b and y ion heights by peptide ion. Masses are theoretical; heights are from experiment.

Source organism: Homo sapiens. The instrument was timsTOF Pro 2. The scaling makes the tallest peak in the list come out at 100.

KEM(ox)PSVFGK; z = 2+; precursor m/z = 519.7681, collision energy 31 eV
* 351.20 -> 54 <y3>
* 405.18 -> 92 <b3>
* 537.30 -> 82 <y5>
* 589.27 -> 58 <b5>
* 634.36 -> 100 <y6>
* 688.33 -> 28 <b6>
* 781.39 -> 98 <y7>
* 835.40 -> 59 <b7>
* 910.43 -> 43 <y8>

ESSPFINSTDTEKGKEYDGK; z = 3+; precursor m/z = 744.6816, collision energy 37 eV
* 204.13 -> 32 <y2>
* 304.11 -> 23 <b3>
* 398.70 -> 62 <y7(2+)>
* 482.22 -> 43 <y4>
* 577.79 -> 47 <y10(2+)>
* 661.32 -> 33 <b6>
* 729.34 -> 53 <y13(2+)>
* 739.36 -> 35 <y6>
* 775.36 -> 26 <b7>
* 786.36 -> 40 <y14(2+)>
* 796.38 -> 30 <y7>
* 842.90 -> 100 <y15(2+)>
* 862.39 -> 25 <b8>
* 916.44 -> 42 <y16(2+)>
* 924.48 -> 48 <y8>
* 964.97 -> 44 <y17(2+)>
* 1008.48 -> 30 <y18(2+)>
* 1043.47 -> 40 <b19(2+)>
* 1052.00 -> 49 <y19(2+)>
* 1053.52 -> 5 <y9>
* 1154.57 -> 31 <y10>
* 1269.60 -> 35 <y11>
* 1370.64 -> 72 <y12>
* 1457.68 -> 37 <y13>

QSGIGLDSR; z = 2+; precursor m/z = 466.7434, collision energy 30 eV
* 377.18 -> 100 <y3>
* 443.22 -> 81 <b5>
* 490.26 -> 47 <y4>
* 547.28 -> 50 <y5>
* 660.37 -> 57 <y6>
* 671.34 -> 90 <b7>
* 717.39 -> 9 <y7>
* 804.42 -> 51 <y8>

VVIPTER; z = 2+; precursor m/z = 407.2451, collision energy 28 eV
* 199.14 -> 20 <b2>
* 304.16 -> 35 <y2>
* 405.21 -> 30 <y3>
* 502.26 -> 100 <y4>
* 615.35 -> 69 <y5>
* 714.41 -> 18 <y6>

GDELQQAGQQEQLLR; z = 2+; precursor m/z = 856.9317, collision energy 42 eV
* 415.18 -> 90 <b4>
* 658.39 -> 57 <y5>
* 742.34 -> 68 <b7>
* 971.53 -> 100 <y8>
* 1042.56 -> 27 <y9>
* 1170.62 -> 54 <y10>
* 1298.68 -> 75 <y11>

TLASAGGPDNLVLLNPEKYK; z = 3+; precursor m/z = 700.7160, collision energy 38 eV
* 286.18 -> 47 <b3>
* 310.18 -> 30 <y2>
* 373.21 -> 89 <b4>
* 438.27 -> 64 <y3>
* 501.27 -> 54 <b6>
* 502.79 -> 63 <y8(2+)>
* 552.33 -> 73 <y9(2+)>
* 655.34 -> 48 <b8>
* 664.37 -> 56 <y5>
* 665.89 -> 49 <y11(2+)>
* 723.40 -> 31 <y12(2+)>
* 770.37 -> 32 <b9>
* 771.93 -> 87 <y13(2+)>
* 778.41 -> 52 <y6>
* 800.44 -> 32 <y14(2+)>
* 828.95 -> 60 <y15(2+)>
* 864.47 -> 85 <y16(2+)>
* 884.41 -> 13 <b10>
* 891.49 -> 61 <y7>
* 907.99 -> 85 <y17(2+)>
* 943.50 -> 100 <y18(2+)>
* 977.52 -> 20 <b19(2+)>
* 997.49 -> 58 <b11>
* 1004.58 -> 70 <y8>
* 1103.65 -> 53 <y9>
* 1216.73 -> 77 <y10>
* 1330.77 -> 14 <y11>
* 1445.80 -> 16 <y12>

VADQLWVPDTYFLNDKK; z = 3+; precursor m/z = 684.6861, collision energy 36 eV
* 275.21 -> 47 <y2>
* 390.23 -> 52 <y3>
* 414.20 -> 42 <b4>
* 504.28 -> 40 <y4>
* 514.77 -> 65 <y8(2+)>
* 527.28 -> 100 <b5>
* 617.36 -> 38 <y5>
* 620.81 -> 94 <y10(2+)>
* 670.35 -> 53 <y11(2+)>
* 713.36 -> 74 <b6>
* 764.43 -> 66 <y6>
* 812.43 -> 54 <b7>
* 819.93 -> 7 <y13(2+)>
* 927.49 -> 47 <y7>
* 1028.54 -> 31 <y8>
* 1143.57 -> 18 <y9>
* 1240.62 -> 55 <y10>
* 1339.69 -> 26 <y11>

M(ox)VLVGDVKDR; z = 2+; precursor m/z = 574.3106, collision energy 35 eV
* 247.11 -> 56 <b2>
* 360.20 -> 45 <b3>
* 516.29 -> 53 <b5>
* 517.31 -> 46 <y4>
* 631.31 -> 36 <b6>
* 632.34 -> 38 <y5>
* 689.36 -> 100 <y6>
* 788.43 -> 62 <y7>
* 901.51 -> 49 <y8>
* 1000.58 -> 46 <y9>

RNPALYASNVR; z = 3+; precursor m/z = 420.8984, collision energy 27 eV
* 368.20 -> 42 <b3>
* 388.23 -> 32 <y3>
* 439.24 -> 60 <b4>
* 475.26 -> 100 <y4>
* 546.30 -> 86 <y5>
* 552.33 -> 80 <b5>
* 709.36 -> 77 <y6>
* 715.39 -> 55 <b6>
* 822.45 -> 14 <y7>

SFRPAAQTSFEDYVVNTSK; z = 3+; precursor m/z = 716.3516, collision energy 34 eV
* 379.70 -> 50 <b7(2+)>
* 430.22 -> 68 <b8(2+)>
* 449.24 -> 19 <y4>
* 473.74 -> 56 <b9(2+)>
* 548.30 -> 45 <y5>
* 559.30 -> 43 <b5>
* 601.29 -> 73 <y10(2+)>
* 611.80 -> 28 <b11(2+)>
* 630.34 -> 73 <b6>
* 647.37 -> 75 <y6>
* 669.31 -> 71 <b12(2+)>
* 750.84 -> 27 <b13(2+)>
* 758.39 -> 29 <b7>
* 800.38 -> 56 <b14(2+)>
* 810.44 -> 38 <y7>
* 859.44 -> 46 <b8>
* 925.46 -> 75 <y8>
* 946.47 -> 49 <b9>
* 1054.51 -> 7 <y9>
* 1093.54 -> 18 <b10>
* 1201.57 -> 100 <y10>
* 1222.59 -> 8 <b11>
* 1288.61 -> 46 <y11>
* 1389.65 -> 43 <y12>

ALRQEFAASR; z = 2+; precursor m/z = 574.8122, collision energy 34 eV
* 333.19 -> 67 <y3>
* 341.23 -> 73 <b3>
* 404.23 -> 62 <y4>
* 551.29 -> 60 <y5>
* 598.33 -> 100 <b5>
* 680.34 -> 48 <y6>
* 745.40 -> 26 <b6>
* 808.39 -> 100 <y7>
* 816.44 -> 43 <b7>
* 887.47 -> 60 <b8>
* 974.51 -> 33 <b9>

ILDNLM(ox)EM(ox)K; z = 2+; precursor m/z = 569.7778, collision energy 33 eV
* 294.15 -> 100 <y2>
* 456.25 -> 94 <b4>
* 570.23 -> 94 <y4>
* 683.31 -> 33 <y5>
* 797.35 -> 60 <y6>
* 912.38 -> 92 <y7>
* 1025.46 -> 62 <y8>

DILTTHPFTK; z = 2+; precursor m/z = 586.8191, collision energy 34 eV
* 492.28 -> 63 <y4>
* 629.34 -> 78 <y5>
* 730.39 -> 56 <y6>
* 831.44 -> 78 <y7>
* 944.52 -> 100 <y8>

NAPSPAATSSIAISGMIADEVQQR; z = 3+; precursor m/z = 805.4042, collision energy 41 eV
* 330.18 -> 88 <y5(2+)>
* 431.24 -> 58 <y3>
* 530.30 -> 23 <y4>
* 609.30 -> 47 <b7>
* 659.35 -> 33 <y5>
* 774.37 -> 59 <y6>
* 845.41 -> 100 <y7>
* 884.41 -> 16 <b10>
* 958.50 -> 54 <y8>
* 974.49 -> 44 <y19(2+)>
* 997.49 -> 47 <b11>
* 1023.02 -> 50 <y20(2+)>
* 1068.53 -> 23 <b12>
* 1089.54 -> 67 <y9>
* 1146.56 -> 67 <y10>
* 1233.59 -> 58 <y11>
* 1268.65 -> 34 <b14>
* 1325.67 -> 50 <b15>
* 1346.67 -> 46 <y12>
* 1456.71 -> 16 <b16>